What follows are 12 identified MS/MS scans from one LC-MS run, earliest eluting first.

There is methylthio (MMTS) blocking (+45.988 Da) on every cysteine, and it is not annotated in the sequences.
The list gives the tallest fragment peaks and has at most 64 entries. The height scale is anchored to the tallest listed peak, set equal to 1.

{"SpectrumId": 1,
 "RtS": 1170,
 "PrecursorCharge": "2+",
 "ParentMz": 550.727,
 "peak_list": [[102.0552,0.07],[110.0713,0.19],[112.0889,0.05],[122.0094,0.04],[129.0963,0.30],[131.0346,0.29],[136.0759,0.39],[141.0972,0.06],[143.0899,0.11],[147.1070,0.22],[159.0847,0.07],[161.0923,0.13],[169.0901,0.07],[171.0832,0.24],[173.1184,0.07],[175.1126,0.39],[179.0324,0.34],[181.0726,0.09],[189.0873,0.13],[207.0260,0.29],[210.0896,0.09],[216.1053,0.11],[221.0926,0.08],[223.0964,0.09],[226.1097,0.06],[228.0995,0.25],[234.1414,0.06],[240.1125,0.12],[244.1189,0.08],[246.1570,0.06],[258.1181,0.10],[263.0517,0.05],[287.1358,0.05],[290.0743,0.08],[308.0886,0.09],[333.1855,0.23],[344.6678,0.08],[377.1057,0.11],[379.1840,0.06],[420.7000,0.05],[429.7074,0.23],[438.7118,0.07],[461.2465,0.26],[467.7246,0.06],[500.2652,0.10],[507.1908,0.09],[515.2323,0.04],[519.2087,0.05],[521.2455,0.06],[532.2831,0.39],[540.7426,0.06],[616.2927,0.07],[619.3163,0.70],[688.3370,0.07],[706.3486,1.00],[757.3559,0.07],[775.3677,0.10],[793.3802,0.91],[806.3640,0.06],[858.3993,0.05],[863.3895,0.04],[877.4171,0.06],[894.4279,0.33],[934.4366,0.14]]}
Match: GCTSSSAQSAR
Posterior probability: 0.99
Runners-up: none
Mods: only the fixed ones
Backbone bonds with an ion: 8 of 10
Protein match: Endoglin (ENG, A0A8V1A786)
Residues: 363-373
Precursor neutral mass: 1099.439 Da
Fragment ions: internal-TS-CO = 161.0923; a2 = 179.0324; internal-TS = 189.0873; b2 = 207.0260; y2 = 246.1570; internal-SAQ = 287.1358; y3 = 333.1855; y9-H2O^2+ = 438.7118; y4 = 461.2465; y5 = 532.2831; y6 = 619.3163; y7-H2O = 688.3370; y7 = 706.3486; y8-H2O = 775.3677; y8 = 793.3802; y9 = 894.4279

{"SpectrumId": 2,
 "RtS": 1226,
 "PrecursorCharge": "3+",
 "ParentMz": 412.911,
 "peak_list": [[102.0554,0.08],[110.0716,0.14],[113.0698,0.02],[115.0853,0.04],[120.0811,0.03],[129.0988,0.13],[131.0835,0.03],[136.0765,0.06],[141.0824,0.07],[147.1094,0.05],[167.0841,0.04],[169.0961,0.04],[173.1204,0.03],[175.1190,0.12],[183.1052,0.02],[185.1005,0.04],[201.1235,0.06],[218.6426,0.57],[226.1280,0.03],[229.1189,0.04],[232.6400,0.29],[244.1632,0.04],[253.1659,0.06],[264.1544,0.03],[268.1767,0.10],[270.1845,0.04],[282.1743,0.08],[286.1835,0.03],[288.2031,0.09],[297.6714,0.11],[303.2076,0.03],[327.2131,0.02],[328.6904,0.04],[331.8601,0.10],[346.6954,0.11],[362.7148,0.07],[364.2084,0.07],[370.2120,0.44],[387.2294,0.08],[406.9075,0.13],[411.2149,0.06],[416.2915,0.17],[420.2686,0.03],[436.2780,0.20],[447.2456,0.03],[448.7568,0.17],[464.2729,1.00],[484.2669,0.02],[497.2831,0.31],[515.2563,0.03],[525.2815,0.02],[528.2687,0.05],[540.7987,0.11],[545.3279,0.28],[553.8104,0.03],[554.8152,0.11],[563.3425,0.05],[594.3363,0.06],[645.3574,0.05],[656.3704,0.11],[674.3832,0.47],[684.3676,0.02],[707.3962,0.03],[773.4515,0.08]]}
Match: LRGHVEELRK
Posterior probability: 0.99
Runners-up: none
Mods: none
Backbone bonds with an ion: 6 of 9
Protein match: Apolipoprotein A-I (APOA1, P08250)
Residues: 175-184
Precursor neutral mass: 1235.711 Da
Fragment ions: Imm-E = 102.0554; Imm-H = 110.0716; internal-VE-CO = 201.1235; internal-VE = 229.1189; b4^2+ = 232.6400; b2-NH3 = 253.1659; b5^2+ = 282.1743; b3 = 327.2131; y5-H2O^2+ = 328.6904; b6^2+ = 346.6954; y6^2+ = 387.2294; precursor-H2O^3+ = 406.9075; b7^2+ = 411.2149; a4 = 436.2780; b4-NH3 = 447.2456; b4 = 464.2729; y8^2+ = 484.2669; b5-H2O = 545.3279; y9-NH3^2+ = 553.8104; b5 = 563.3425; y5-H2O = 656.3704; y5 = 674.3832; y6 = 773.4515

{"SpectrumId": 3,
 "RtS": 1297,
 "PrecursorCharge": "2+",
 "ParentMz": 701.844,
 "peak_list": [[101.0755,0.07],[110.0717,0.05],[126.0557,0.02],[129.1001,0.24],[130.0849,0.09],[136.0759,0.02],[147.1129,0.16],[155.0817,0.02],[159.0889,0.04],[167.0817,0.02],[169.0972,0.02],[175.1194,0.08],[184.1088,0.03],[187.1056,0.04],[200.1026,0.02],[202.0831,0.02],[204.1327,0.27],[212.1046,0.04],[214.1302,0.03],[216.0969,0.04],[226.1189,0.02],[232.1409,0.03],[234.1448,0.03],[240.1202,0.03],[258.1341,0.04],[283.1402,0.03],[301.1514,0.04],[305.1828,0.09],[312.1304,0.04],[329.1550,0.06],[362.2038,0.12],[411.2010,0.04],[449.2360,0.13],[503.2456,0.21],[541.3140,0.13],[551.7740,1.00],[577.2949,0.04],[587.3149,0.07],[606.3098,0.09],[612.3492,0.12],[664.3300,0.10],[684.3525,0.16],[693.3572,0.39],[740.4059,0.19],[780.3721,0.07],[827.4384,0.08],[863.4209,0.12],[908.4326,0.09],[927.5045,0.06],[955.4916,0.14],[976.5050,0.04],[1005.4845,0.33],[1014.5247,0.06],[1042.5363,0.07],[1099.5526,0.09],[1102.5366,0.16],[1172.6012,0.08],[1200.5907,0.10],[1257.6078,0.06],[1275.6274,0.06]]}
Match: VSNPPGASSPSTSSK
Posterior probability: 0.99
Runners-up: none
Mods: none
Backbone bonds with an ion: 8 of 14
Protein match: E3 ubiquitin-protein ligase CBL (CBL, A0A8V0ZY53)
Residues: 491-505
Precursor neutral mass: 1401.673 Da
Fragment ions: y1-NH3 = 130.0849; y1 = 147.1129; b2-H2O = 169.0972; b2 = 187.1056; internal-GAS = 216.0969; internal-PGA = 226.1189; y2 = 234.1448; b3-H2O = 283.1402; b3 = 301.1514; y11^2+ = 503.2456; y12^2+ = 551.7740; y6 = 606.3098; y8 = 780.3721; y10 = 908.4326; y11 = 1005.4845; y12 = 1102.5366
Probable co-eluting peptide: GRDVIAQSQSGTGK/2 at m/z 702.36, with y2 = 204.1327; b2 = 214.1302; y3 = 305.1828; b3 = 329.1550; y4 = 362.2038; y5 = 449.2360; y6 = 577.2949; b6 = 612.3492; y7 = 664.3300; b7 = 740.4059; b8 = 827.4384; y9 = 863.4209; b9 = 955.4916; y10 = 976.5050; b11 = 1099.5526; b12 = 1200.5907

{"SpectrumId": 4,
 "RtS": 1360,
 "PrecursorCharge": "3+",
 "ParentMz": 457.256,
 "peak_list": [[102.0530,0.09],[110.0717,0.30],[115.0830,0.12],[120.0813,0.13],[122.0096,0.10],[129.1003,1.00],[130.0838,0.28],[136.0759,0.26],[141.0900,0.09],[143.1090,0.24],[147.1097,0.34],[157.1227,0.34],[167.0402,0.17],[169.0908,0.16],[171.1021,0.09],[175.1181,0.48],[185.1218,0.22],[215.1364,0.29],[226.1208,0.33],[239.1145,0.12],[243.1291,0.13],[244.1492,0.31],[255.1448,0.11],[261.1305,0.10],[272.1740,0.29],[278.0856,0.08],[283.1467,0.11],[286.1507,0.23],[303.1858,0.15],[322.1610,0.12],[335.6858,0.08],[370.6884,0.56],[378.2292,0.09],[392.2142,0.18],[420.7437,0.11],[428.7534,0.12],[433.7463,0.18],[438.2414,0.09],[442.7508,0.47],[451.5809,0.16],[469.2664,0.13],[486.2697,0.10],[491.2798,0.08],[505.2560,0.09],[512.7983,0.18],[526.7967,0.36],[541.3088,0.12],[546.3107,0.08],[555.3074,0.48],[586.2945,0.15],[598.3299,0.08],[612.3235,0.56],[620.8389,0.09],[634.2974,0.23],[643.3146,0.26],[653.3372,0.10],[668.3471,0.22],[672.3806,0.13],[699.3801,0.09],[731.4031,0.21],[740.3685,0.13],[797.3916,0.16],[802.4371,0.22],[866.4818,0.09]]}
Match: RREEVLTPAGNK
Posterior probability: 0.99
Runners-up: none
Mods: none
Backbone bonds with an ion: 7 of 11
Protein match: Heteroous nuclear ribonucleoprotein A1 (HNRNPA1, A0A8V0ZRC6)
Residues: 391-402
Precursor neutral mass: 1368.746 Da
Fragment ions: y1-NH3 = 130.0838; internal-PAG = 226.1208; b4^2+ = 286.1507; b5^2+ = 335.6858; b7-H2O^2+ = 433.7463; b7^2+ = 442.7508; precursor-NH3^3+ = 451.5809; y5 = 486.2697; b8^2+ = 491.2798; b9^2+ = 526.7967; b10^2+ = 555.3074; y11-H2O^2+ = 598.3299; b11^2+ = 612.3235; b5-NH3 = 653.3372; b7-H2O = 866.4818

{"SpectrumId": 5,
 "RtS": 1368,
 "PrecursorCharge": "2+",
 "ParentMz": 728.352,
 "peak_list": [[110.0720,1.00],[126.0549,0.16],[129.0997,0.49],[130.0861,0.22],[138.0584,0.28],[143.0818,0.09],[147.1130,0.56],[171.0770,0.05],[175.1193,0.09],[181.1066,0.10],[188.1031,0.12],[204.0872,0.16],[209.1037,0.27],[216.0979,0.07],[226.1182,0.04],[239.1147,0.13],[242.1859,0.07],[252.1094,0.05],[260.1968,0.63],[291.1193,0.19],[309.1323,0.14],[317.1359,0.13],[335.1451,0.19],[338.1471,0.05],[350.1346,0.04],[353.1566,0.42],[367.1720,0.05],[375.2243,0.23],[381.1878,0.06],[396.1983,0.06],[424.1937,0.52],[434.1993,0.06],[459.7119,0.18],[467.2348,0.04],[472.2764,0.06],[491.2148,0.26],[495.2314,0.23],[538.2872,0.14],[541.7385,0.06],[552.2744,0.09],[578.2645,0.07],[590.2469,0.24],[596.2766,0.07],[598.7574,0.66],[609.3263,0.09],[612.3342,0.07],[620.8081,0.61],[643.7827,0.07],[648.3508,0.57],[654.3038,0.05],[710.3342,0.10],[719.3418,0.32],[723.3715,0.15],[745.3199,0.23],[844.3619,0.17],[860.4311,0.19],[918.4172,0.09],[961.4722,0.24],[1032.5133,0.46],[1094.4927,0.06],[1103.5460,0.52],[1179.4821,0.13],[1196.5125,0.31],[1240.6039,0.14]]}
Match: NTHAATHNAYDLK
Posterior probability: 0.99
Runners-up: none
Mods: none
Backbone bonds with an ion: 11 of 12
Protein match: Poly [ADP-ribose] polymerase 1 (PARP1, P26446)
Residues: 817-829
Precursor neutral mass: 1454.689 Da
Fragment ions: Imm-H = 110.0720; y1-NH3 = 130.0861; internal-AA = 143.0818; y1 = 147.1130; internal-HA-CO = 181.1066; a2 = 188.1031; internal-HA = 209.1037; b2 = 216.0979; internal-TH = 239.1147; y2-H2O = 242.1859; internal-HN = 252.1094; y2 = 260.1968; b3-H2O = 335.1451; internal-AYD = 350.1346; b3 = 353.1566; b7^2+ = 367.1720; y3 = 375.2243; internal-THAA = 381.1878; a4 = 396.1983; b4 = 424.1937; b9^2+ = 459.7119; a5 = 467.2348; b5 = 495.2314; y4 = 538.2872; y10^2+ = 552.2744; b6-H2O = 578.2645; b11-NH3^2+ = 590.2469; b6 = 596.2766; b11^2+ = 598.7574; y5 = 609.3263; y11^2+ = 620.8081; precursor-H2O^2+ = 719.3418; y6 = 723.3715; y7 = 860.4311; b9 = 918.4172; y8 = 961.4722; y9 = 1032.5133; y10 = 1103.5460; b11-NH3 = 1179.4821; b11 = 1196.5125; y11 = 1240.6039

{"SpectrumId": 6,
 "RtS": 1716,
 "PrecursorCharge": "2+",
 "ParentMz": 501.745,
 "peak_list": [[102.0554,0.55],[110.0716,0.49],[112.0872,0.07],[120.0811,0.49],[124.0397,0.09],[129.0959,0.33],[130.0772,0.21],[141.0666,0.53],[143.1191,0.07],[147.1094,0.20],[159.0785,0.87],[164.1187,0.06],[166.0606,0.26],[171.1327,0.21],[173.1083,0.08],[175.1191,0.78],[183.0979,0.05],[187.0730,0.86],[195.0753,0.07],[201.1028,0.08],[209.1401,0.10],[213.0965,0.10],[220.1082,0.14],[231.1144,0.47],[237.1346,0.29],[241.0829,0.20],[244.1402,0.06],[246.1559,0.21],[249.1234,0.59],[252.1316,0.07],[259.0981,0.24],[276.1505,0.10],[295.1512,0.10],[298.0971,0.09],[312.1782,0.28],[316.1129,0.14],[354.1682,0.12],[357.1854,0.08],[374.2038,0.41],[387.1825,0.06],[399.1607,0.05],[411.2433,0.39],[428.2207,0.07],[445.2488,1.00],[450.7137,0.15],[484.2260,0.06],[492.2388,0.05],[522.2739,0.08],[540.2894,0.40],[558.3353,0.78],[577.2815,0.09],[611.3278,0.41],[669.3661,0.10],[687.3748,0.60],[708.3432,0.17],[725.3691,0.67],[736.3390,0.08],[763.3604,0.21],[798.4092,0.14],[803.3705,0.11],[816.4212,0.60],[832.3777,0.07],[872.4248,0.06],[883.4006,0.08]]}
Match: GEEELAQAR
Posterior probability: 0.99
Runners-up: none
Mods: none
Backbone bonds with an ion: 6 of 8
Protein match: Keratin 18 (KRT18, A0A8V1A2T7)
Residues: 346-354
Precursor neutral mass: 1001.475 Da
Fragment ions: Imm-E = 102.0554; Imm-R-NH3 = 112.0872; a2 = 159.0785; y1 = 175.1191; b2 = 187.0730; y2 = 246.1559; b3 = 316.1129; y3-NH3 = 357.1854; y4-NH3 = 428.2207; y4 = 445.2488; y5 = 558.3353; y6-H2O = 669.3661; y6 = 687.3748; y7-H2O = 798.4092; y7 = 816.4212

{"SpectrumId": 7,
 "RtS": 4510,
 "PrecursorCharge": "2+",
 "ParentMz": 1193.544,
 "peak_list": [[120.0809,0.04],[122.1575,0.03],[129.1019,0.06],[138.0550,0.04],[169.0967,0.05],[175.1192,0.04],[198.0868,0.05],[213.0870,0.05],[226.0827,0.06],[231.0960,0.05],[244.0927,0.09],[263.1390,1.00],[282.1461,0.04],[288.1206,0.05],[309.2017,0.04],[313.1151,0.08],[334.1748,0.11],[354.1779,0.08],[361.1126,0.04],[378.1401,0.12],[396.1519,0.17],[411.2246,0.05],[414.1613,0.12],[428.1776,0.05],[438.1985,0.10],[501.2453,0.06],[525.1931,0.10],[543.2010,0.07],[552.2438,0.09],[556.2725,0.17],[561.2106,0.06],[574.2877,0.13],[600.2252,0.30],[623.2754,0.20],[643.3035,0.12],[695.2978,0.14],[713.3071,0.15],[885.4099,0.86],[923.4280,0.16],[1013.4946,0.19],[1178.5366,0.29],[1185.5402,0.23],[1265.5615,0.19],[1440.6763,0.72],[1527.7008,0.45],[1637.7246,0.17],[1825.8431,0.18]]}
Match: ENSTEGLQSPSAGDKPPQDNAPF
Posterior probability: 0.90
Runners-up: none
Mods: none
Backbone bonds with an ion: 9 of 22
Precursor neutral mass: 2385.073 Da
Fragment ions: Imm-F = 120.0809; internal-AP = 169.0967; internal-TE-H2O = 213.0870; b2-H2O = 226.0827; internal-TE = 231.0960; b2 = 244.0927; y2 = 263.1390; b3-H2O = 313.1151; y3 = 334.1748; b4-H2O = 414.1613; internal-PSAGD = 428.1776; internal-PPQD = 438.1985; b5-H2O = 543.2010; internal-PSAGDK = 556.2725; b5 = 561.2106; b6-H2O = 600.2252; internal-PPQDNA = 623.2754; b7-H2O = 713.3071; y8 = 885.4099; y9 = 1013.4946; y11 = 1185.5402; y14 = 1440.6763; y15 = 1527.7008; y16-H2O = 1637.7246; y18 = 1825.8431

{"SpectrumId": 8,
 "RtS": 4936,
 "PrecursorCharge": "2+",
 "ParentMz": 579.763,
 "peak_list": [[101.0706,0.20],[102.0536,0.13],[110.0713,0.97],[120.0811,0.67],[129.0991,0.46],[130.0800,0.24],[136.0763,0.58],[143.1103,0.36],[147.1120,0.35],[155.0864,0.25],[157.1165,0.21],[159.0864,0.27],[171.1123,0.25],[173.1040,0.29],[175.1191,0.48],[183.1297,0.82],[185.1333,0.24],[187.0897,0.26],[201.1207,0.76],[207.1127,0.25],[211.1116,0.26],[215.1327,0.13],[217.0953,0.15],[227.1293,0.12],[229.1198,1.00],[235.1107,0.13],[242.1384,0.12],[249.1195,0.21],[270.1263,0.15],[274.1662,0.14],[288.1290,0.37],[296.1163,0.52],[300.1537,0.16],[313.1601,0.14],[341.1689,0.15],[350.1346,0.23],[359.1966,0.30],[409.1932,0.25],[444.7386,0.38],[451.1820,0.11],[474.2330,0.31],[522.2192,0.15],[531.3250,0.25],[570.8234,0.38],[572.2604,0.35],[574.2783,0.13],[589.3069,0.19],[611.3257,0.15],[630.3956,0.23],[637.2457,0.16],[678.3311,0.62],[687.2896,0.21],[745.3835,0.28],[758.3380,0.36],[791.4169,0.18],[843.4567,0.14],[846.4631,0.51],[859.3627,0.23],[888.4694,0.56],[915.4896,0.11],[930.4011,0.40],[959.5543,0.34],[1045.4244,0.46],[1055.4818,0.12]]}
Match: IDATADYICK
Posterior probability: 0.99
Runners-up: none
Mods: only the fixed ones
Backbone bonds with an ion: 7 of 9
Precursor neutral mass: 1157.511 Da
Fragment ions: Imm-Y = 136.0763; y1 = 147.1120; a2 = 201.1207; b2-H2O = 211.1116; b2 = 229.1198; b3 = 300.1537; internal-ADY = 350.1346; y3 = 409.1932; internal-TADY = 451.1820; y4 = 572.2604; y5 = 687.2896; y7 = 859.3627; y8 = 930.4011; y9 = 1045.4244

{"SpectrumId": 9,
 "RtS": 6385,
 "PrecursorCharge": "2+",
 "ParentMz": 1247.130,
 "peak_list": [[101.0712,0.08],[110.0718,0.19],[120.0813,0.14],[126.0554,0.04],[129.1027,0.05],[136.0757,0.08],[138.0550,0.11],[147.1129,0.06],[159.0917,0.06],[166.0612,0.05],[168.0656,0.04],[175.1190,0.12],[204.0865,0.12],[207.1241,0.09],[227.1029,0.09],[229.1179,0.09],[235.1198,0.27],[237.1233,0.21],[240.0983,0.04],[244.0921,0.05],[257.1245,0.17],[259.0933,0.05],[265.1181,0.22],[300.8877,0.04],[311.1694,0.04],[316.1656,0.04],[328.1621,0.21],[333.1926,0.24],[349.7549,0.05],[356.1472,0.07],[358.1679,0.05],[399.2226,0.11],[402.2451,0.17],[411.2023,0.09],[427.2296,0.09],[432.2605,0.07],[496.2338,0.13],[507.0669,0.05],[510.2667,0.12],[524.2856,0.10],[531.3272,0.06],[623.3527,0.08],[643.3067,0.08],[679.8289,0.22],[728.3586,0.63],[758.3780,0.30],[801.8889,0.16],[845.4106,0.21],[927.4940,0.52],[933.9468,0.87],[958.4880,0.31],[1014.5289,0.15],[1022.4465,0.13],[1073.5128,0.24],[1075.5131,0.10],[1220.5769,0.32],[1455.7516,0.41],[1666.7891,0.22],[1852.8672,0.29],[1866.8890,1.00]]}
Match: AGQAVTIWASGAGATHSPPSDVVWK
Posterior probability: 0.90
Runners-up: none
Mods: none
Backbone bonds with an ion: 9 of 24
Protein match: Lamin-A (LMNA, P13648)
Residues: 492-516
Precursor neutral mass: 2492.245 Da
Fragment ions: a2 = 101.0712; Imm-H = 110.0718; y1-H2O = 129.1027; y1 = 147.1129; Imm-W = 159.0917; b3-NH3 = 240.0983; b3 = 257.1245; y2-NH3 = 316.1656; b4 = 328.1621; y2 = 333.1926; b5 = 427.2296; y3 = 432.2605; b6-H2O = 510.2667; y4 = 531.3272; b7-H2O = 623.3527; y8 = 927.4940; y9 = 1014.5289

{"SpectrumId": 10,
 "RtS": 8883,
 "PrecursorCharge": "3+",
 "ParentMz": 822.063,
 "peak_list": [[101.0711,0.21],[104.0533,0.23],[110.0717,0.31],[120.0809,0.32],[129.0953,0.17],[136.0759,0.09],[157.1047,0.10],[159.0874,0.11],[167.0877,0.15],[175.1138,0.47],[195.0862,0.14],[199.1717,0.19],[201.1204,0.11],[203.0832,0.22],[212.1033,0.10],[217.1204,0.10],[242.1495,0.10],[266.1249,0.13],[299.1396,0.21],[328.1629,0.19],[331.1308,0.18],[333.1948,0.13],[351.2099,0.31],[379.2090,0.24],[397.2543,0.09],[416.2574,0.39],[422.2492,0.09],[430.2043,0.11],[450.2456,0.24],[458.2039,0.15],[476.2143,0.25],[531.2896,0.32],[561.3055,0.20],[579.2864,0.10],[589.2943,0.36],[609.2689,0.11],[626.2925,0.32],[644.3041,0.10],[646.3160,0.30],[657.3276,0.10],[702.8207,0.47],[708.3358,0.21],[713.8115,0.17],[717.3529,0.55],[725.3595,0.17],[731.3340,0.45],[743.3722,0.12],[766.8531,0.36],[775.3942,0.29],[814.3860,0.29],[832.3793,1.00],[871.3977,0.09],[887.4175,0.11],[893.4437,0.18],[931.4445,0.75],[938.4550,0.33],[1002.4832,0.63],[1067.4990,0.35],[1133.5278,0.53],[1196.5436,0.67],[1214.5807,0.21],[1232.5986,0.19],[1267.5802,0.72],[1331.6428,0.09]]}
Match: FGGVDIPNSPFTVMAVDADDAAVR
Posterior probability: 0.99
Runners-up: none
Mods: none
Backbone bonds with an ion: 12 of 23
Protein match: Filamin B (FLNB, A0A1D5NYG3)
Residues: 1739-1762
Precursor neutral mass: 2463.167 Da
Fragment ions: Imm-M = 104.0533; Imm-F = 120.0809; internal-MA = 203.0832; internal-PN = 212.1033; internal-AAV = 242.1495; y4 = 416.2574; b5-H2O = 458.2039; b5 = 476.2143; y5 = 531.2896; a6 = 561.3055; b6 = 589.2943; internal-PNSPFT = 644.3041; y6 = 646.3160; y7 = 717.3529; y8 = 832.3793; b9 = 887.4175; y9 = 931.4445; y18^2+ = 938.4550; y10 = 1002.4832; y11 = 1133.5278; b12-H2O = 1214.5807; b12 = 1232.5986; b13 = 1331.6428

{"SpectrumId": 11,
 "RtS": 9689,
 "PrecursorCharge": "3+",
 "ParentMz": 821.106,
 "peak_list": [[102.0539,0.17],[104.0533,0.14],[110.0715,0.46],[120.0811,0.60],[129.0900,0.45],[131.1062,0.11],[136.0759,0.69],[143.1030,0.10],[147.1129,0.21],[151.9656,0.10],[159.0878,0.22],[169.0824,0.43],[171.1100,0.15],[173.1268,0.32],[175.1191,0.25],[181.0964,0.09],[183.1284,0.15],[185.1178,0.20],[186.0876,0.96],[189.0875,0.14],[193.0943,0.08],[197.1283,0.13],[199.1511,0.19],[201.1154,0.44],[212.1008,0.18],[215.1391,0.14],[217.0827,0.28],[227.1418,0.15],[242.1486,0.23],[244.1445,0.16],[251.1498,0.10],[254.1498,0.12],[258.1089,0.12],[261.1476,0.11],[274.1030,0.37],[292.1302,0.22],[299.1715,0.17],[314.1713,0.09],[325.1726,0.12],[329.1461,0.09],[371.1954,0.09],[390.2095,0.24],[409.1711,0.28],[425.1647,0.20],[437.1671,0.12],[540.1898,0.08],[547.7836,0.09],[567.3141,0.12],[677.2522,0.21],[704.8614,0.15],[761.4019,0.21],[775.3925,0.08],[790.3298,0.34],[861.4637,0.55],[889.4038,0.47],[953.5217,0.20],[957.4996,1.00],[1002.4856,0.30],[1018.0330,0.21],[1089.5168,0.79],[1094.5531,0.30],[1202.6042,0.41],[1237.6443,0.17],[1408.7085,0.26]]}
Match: GQIQEAISLINSLHPELLDTNR
Posterior probability: 0.99
Runners-up: none
Mods: none
Backbone bonds with an ion: 10 of 21
Protein match: Glucose-induced degradation protein 8 homolog (GID8, Q5ZKQ7)
Residues: 77-98
Precursor neutral mass: 2460.296 Da
Fragment ions: Imm-E = 102.0539; Imm-H = 110.0715; y1 = 175.1191; b2 = 186.0876; b3 = 299.1715; internal-EAI = 314.1713; internal-QEA = 329.1461; internal-IQE = 371.1954; y3 = 390.2095; y9^2+ = 547.7836; y12^2+ = 704.8614; y13^2+ = 761.4019; y15^2+ = 861.4637; y17^2+ = 953.5217; y8 = 957.4996; y9 = 1094.5531; b12-NH3 = 1237.6443; y12 = 1408.7085

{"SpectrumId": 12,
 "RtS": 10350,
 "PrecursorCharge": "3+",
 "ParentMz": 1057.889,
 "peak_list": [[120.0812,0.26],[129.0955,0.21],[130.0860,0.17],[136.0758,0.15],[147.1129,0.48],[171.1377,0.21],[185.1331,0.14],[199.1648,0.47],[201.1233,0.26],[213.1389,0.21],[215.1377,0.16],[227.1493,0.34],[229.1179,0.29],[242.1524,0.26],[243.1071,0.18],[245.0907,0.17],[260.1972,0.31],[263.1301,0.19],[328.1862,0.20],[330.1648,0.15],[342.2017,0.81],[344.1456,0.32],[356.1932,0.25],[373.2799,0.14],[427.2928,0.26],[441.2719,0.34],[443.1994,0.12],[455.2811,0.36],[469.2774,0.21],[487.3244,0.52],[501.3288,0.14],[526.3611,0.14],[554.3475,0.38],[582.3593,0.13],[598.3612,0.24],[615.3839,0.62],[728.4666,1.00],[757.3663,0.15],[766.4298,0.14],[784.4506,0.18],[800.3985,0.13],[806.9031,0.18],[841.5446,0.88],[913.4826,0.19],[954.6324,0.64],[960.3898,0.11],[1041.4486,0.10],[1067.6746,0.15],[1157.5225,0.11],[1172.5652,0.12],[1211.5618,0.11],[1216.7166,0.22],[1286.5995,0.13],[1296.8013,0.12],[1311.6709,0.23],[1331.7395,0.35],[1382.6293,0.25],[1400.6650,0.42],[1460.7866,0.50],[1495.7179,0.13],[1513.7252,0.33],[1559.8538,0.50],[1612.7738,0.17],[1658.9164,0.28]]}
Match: LLDIVTEEGNSDGGIVVEDCLLLLQNLLK
Posterior probability: 0.99
Runners-up: none
Mods: only the fixed ones
Backbone bonds with an ion: 20 of 28
Precursor neutral mass: 3170.645 Da
Fragment ions: y1-NH3 = 130.0860; y1 = 147.1129; internal-VT = 201.1233; internal-LD = 229.1179; internal-QN = 243.1071; y2 = 260.1972; internal-DIV = 328.1862; internal-VTE = 330.1648; b3 = 342.2017; internal-VED = 344.1456; internal-LQN = 356.1932; y3 = 373.2799; a4 = 427.2928; internal-LDIV = 441.2719; b4 = 455.2811; internal-LLQN = 469.2774; y4 = 487.3244; a5 = 526.3611; b5 = 554.3475; y5-NH3 = 598.3612; y5 = 615.3839; y6 = 728.4666; b7-H2O = 766.4298; b7 = 784.4506; y7 = 841.5446; b8 = 913.4826; y8 = 954.6324; y10 = 1216.7166; b12 = 1286.5995; y11 = 1331.7395; b14-H2O = 1382.6293; b14 = 1400.6650; y12 = 1460.7866; b15-H2O = 1495.7179; b15 = 1513.7252; y13 = 1559.8538; y14 = 1658.9164

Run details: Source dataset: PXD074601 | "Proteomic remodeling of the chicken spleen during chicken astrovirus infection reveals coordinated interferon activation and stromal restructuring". The sample was obtained from Gallus gallus. Experimental condition: strain: specific-pathogen-free White Leghorn; material: spleen; time: 4 days post-infection. Enzymatic digestion was performed using trypsin. Acquired on Q Exactive.